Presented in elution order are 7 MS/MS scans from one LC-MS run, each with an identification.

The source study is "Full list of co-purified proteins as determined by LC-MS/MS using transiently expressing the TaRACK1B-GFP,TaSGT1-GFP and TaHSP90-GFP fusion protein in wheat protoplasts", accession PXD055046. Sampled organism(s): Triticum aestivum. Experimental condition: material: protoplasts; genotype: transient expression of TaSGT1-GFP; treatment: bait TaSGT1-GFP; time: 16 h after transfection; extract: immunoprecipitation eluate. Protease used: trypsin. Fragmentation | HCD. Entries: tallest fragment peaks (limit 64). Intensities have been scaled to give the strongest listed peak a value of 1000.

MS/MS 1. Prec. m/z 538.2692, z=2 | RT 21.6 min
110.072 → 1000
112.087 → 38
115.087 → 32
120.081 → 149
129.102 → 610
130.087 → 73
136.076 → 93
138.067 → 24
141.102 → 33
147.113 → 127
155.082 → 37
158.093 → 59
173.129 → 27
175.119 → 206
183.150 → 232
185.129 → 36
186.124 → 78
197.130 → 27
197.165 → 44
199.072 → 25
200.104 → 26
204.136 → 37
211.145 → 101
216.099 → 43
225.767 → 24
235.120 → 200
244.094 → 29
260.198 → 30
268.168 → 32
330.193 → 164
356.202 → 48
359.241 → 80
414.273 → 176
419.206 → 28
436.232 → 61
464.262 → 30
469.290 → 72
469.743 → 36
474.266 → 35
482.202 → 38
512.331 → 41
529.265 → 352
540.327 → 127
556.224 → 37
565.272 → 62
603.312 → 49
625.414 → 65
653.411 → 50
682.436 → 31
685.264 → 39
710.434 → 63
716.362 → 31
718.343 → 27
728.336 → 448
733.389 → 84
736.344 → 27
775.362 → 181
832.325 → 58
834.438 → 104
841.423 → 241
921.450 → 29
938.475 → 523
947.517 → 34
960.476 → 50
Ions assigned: 175.119 = y(1) +R; 436.232 = y(3) +NF; 565.272 = y(4) +E; 728.336 = y(5) +Y; 841.423 = y(6) +I; 938.475 = y(7) +P; 469.743 = y(7)++; 235.120 = b(2) +HP; 158.093 = y(1)-NH3; 419.206 = y(3)-NH3; 921.450 = y(7)-NH3; 330.193 = b(3)-H2O; 736.344 = b(6)-H2O; 529.265 = precursor-H2O++; 183.150 = int(PI-CO); 211.145 = int(PI); 216.099 = int(EN-CO); 244.094 = int(EN); 110.072 = Imm-H; 112.087 = Imm-R-NH3; 120.081 = Imm-F; 136.076 = Imm-Y
Proposed sequence: HPIYENFR
P(correct): 99%
Formula: C50H70N14O13
Precursor error: -0.8 ppm
Backbone bonds with an ion: 6 of 7
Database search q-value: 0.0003
Probably co-isolated: RAQLALGKGDEDLAR, charge 3, m/z 538.30; its peaks: 356.202 = b(3); 359.241 = y(3); 469.290 = b(4); 474.266 = y(4); 540.327 = b(5); 603.312 = y(5); 653.411 = b(6); 710.434 = b(7); 718.343 = y(6); 775.362 = y(7); 960.476 = y(9)

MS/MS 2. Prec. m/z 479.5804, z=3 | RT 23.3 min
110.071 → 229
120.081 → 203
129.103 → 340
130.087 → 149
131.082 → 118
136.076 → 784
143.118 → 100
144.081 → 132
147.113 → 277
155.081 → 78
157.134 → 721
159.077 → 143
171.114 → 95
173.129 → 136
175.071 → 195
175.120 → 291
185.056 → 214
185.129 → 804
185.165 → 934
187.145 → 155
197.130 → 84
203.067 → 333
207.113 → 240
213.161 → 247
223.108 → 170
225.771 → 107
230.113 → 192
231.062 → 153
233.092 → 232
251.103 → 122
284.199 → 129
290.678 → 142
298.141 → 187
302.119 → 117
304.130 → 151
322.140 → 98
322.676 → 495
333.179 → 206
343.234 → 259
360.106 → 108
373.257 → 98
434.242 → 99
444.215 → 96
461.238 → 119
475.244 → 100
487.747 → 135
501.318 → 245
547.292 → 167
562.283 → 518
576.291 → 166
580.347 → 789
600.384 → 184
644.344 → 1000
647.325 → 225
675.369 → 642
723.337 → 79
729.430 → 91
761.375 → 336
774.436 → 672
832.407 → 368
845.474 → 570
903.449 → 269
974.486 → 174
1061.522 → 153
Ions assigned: 175.120 = y(1) +R; 475.244 = y(3) +HY; 576.291 = y(4) +T; 647.325 = y(5) +A; 761.375 = y(6) +N; 832.407 = y(7) +A; 903.449 = y(8) +A; 974.486 = y(9) +A; 487.747 = y(9)++; 1061.522 = y(10) +S; 213.161 = b(2) +LV; 185.165 = a(2); 230.113 = int(SAA); 304.130 = int(YSA-H2O); 322.140 = int(YSA); 110.071 = Imm-H; 136.076 = Imm-Y
Proposed sequence: LVYSAAANATHYR
P(correct): 99%
Formula: C64H97N19O19
Precursor error: -1.0 ppm
Backbone bonds with an ion: 10 of 12
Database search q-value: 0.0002

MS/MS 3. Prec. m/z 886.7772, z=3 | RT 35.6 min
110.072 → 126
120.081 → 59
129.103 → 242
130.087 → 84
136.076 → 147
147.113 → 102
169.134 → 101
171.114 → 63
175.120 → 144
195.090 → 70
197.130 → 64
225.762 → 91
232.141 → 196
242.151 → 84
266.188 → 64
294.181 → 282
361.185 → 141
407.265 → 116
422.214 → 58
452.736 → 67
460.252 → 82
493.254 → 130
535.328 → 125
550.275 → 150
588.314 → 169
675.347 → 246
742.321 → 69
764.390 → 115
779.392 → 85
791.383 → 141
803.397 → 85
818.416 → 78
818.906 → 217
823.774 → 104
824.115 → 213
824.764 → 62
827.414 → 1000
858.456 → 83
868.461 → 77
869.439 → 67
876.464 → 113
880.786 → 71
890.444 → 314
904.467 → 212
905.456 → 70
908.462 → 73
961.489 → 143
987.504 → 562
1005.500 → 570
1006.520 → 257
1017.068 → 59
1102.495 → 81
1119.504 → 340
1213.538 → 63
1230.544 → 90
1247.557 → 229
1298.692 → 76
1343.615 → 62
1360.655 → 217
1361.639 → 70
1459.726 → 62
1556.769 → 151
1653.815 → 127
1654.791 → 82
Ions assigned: 175.120 = y(1) +R; 232.141 = y(2) +G; 361.185 = y(3) +E; 460.252 = y(4) +V; 588.314 = y(6) +GA; 675.347 = y(7) +S; 803.397 = y(8) +Q; 890.444 = y(9) +S; 1119.504 = y(11) +ND; 1247.557 = y(12) +Q; 1360.655 = y(13) +L; 1459.726 = y(14) +V; 1556.769 = y(15) +P; 1653.815 = y(16) +P; 827.414 = y(16)++; 1006.520 = y(20)++; 171.114 = b(2) +VA; 422.214 = b(5) +GHG; 493.254 = b(6) +A; 550.275 = b(7) +G; 791.383 = b(10) +PSG; 904.467 = b(11) +L; 452.736 = b(11)++; 1005.500 = b(12) +T; 1298.692 = b(15) +PPV; 1102.495 = y(11)-NH3; 1230.544 = y(12)-NH3; 1343.615 = y(13)-NH3; 818.416 = y(16)-H2O++; 818.906 = y(16)-NH3++; 869.439 = y(17)-NH3++; 987.504 = b(12)-H2O; 880.786 = precursor-H2O+++; 169.134 = int(PV-CO); 195.090 = int(GH); 197.130 = int(PV); 242.151 = int(LQ); 294.181 = int(PPV); 407.265 = int(PPVL); 535.328 = int(PPVLQ); 110.072 = Imm-H
Proposed sequence: VAGHGAGPSGLTPPVLQNDSQSGAVEGR
P(correct): 99%
Formula: C111H180N36O40
Precursor error: -2.2 ppm
Backbone bonds with an ion: 21 of 27
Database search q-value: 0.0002

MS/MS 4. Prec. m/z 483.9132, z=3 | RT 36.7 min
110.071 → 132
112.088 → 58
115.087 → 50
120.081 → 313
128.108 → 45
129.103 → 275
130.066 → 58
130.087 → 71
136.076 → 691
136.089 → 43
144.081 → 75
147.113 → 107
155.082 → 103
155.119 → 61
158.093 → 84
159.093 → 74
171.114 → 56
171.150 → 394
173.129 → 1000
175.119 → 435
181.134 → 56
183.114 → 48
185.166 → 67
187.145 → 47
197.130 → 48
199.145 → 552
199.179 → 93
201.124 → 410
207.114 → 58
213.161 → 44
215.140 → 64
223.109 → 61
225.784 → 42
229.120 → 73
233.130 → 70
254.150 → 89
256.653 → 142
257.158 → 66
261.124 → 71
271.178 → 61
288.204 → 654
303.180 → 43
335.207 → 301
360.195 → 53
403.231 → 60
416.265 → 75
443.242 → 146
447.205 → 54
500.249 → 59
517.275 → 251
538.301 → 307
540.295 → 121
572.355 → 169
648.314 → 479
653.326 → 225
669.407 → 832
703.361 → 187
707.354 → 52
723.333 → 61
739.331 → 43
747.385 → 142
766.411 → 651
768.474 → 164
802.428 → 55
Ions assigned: 175.119 = y(1) +R; 288.204 = y(2) +L; 403.231 = y(3) +D; 517.275 = y(4) +N; 648.314 = y(5) +M; 747.385 = y(6) +V; 443.242 = b(3) +KQW; 540.295 = b(4) +P; 703.361 = b(5) +Y; 802.428 = b(6) +V; 158.093 = y(1)-NH3; 271.178 = y(2)-NH3; 500.249 = y(4)-NH3; 120.081 = b(2)-H2O++; 360.195 = int(PYV); 447.205 = int(WPY); 112.088 = Imm-R-NH3; 136.076 = Imm-Y; 159.093 = Imm-W
Proposed sequence: KQWPYVMNDLR
P(correct): 99%
Formula: C66H100N18O17S
Precursor error: -3.9 ppm
Backbone bonds with an ion: 8 of 10
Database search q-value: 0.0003
Probably co-isolated: VVVPGVIGAR, charge 2, m/z 483.81; its peaks: 199.145 = b(2); 303.180 = y(3); 416.265 = y(4); 572.355 = y(6); 669.407 = y(7); 768.474 = y(8)

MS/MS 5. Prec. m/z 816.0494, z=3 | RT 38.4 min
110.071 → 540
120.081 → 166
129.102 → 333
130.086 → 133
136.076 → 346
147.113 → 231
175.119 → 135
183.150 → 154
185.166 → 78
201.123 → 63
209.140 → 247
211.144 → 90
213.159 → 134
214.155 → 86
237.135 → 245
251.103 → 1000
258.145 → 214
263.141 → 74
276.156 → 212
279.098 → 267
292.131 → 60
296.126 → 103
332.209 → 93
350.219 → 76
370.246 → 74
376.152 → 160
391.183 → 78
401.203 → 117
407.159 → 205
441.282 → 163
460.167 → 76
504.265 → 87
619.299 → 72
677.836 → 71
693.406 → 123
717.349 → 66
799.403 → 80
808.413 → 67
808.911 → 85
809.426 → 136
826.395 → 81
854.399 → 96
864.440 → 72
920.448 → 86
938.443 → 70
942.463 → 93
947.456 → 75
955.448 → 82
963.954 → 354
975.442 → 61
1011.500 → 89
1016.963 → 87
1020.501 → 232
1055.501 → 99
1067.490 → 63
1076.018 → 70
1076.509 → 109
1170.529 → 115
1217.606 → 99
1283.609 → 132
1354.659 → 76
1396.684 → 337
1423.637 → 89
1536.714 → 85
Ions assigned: 147.113 = y(1) +K; 276.156 = y(2) +E; 391.183 = y(3) +D; 504.265 = y(4) +I; 619.299 = y(5) +D; 1217.606 = y(10); 1354.659 = y(11) +H; 677.836 = y(11)++; 920.448 = y(15)++; 963.954 = y(16)++ +S; 1020.501 = y(17)++ +L; 279.098 = b(2) +DY; 407.159 = b(3) +Q; 129.102 = y(1)-H2O; 130.086 = y(1)-NH3; 258.145 = y(2)-H2O; 955.448 = y(16)-NH3++; 1011.500 = y(17)-H2O++; 1076.018 = y(18)-NH3++; 251.103 = a(2); 201.123 = int(LS); 292.131 = int(YQ); 460.167 = int(SNEE); 110.071 = Imm-H; 136.076 = Imm-Y
Proposed sequence: DYQLSNEEIHALREEDIDEK
P(correct): 99%
Formula: C103H160N28O41
Precursor error: -1.3 ppm
Backbone bonds with an ion: 11 of 19
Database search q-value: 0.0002

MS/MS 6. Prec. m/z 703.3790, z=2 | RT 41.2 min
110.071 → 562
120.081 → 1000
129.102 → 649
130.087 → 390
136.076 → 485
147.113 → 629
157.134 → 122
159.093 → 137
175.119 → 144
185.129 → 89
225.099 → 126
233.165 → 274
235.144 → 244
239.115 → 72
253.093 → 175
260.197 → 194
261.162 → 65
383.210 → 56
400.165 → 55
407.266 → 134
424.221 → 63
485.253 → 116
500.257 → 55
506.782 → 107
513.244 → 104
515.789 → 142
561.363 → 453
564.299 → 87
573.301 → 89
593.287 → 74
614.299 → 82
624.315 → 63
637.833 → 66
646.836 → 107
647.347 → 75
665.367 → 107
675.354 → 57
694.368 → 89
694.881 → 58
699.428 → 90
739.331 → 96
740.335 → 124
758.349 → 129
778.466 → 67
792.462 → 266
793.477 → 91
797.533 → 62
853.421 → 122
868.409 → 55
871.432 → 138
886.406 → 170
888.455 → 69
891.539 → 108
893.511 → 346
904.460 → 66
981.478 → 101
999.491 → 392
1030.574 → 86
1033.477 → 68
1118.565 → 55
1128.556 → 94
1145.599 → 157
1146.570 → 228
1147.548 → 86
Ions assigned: 147.113 = y(1) +K; 260.197 = y(2) +I; 407.266 = y(3) +F; 792.462 = y(7); 893.511 = y(8) +T; 1030.574 = y(9) +H; 515.789 = y(9)++; 1145.599 = y(10) +D; 573.301 = y(10)++; 646.836 = y(11)++ +F; 261.162 = b(2) +IF; 513.244 = b(4) +DH; 614.299 = b(5) +T; 758.349 = b(7) +GS; 871.432 = b(8) +L; 999.491 = b(9) +Q; 1146.570 = b(10) +F; 129.102 = y(1)-H2O; 130.087 = y(1)-NH3; 506.782 = y(9)-H2O++; 564.299 = y(10)-H2O++; 637.833 = y(11)-H2O++; 740.335 = b(7)-H2O; 853.421 = b(8)-H2O; 981.478 = b(9)-H2O; 1128.556 = b(10)-H2O; 233.165 = a(2); 485.253 = a(4); 1118.565 = a(10); 694.368 = precursor-H2O++; 225.099 = int(DH-CO); 239.115 = int(HT); 253.093 = int(DH); 400.165 = int(FDH); 110.071 = Imm-H; 120.081 = Imm-F
Proposed sequence: IFDHTGSLQFIK
P(correct): 99%
Formula: C66H100N16O18
Precursor error: +2.3 ppm
Backbone bonds with an ion: 10 of 11
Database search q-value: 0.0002

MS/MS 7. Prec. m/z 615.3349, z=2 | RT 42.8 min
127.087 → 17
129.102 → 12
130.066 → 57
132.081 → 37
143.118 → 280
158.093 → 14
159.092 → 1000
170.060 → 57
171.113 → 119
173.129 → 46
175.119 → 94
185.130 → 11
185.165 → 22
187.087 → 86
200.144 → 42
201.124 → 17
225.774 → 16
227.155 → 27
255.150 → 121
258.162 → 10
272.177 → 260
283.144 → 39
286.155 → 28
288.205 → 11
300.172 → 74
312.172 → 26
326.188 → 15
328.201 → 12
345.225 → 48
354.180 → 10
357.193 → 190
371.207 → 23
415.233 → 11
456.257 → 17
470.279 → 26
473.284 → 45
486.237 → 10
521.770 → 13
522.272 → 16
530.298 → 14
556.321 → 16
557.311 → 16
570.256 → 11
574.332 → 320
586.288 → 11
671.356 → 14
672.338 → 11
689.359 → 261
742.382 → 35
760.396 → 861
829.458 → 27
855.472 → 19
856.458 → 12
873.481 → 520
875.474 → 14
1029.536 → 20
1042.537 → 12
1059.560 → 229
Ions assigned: 175.119 = y(1) +R; 288.205 = y(2) +L; 345.225 = y(3) +G; 473.284 = y(4) +Q; 574.332 = y(5) +T; 689.359 = y(6) +D; 760.396 = y(7) +A; 873.481 = y(8) +L; 1059.560 = y(9) +W; 171.113 = b(2) +AV; 357.193 = b(3) +W; 470.279 = b(4) +L; 158.093 = y(1)-NH3; 328.201 = y(3)-NH3; 456.257 = y(4)-NH3; 556.321 = y(5)-H2O; 557.311 = y(5)-NH3; 672.338 = y(6)-NH3; 742.382 = y(7)-H2O; 855.472 = y(8)-H2O; 856.458 = y(8)-NH3; 1042.537 = y(9)-NH3; 521.770 = y(9)-NH3++; 143.118 = a(2); 185.130 = int(LA); 258.162 = int(VW-CO); 272.177 = int(WL-CO); 286.155 = int(VW); 300.172 = int(WL); 371.207 = int(WLA); 486.237 = int(WLAD); 159.092 = Imm-W; 522.272 = y(9)-NH3++ M+1
Proposed sequence: AVWLADTQGLR
P(correct): 99%
Formula: C55H88N16O16
Precursor error: -1.0 ppm
Backbone bonds with an ion: 9 of 10
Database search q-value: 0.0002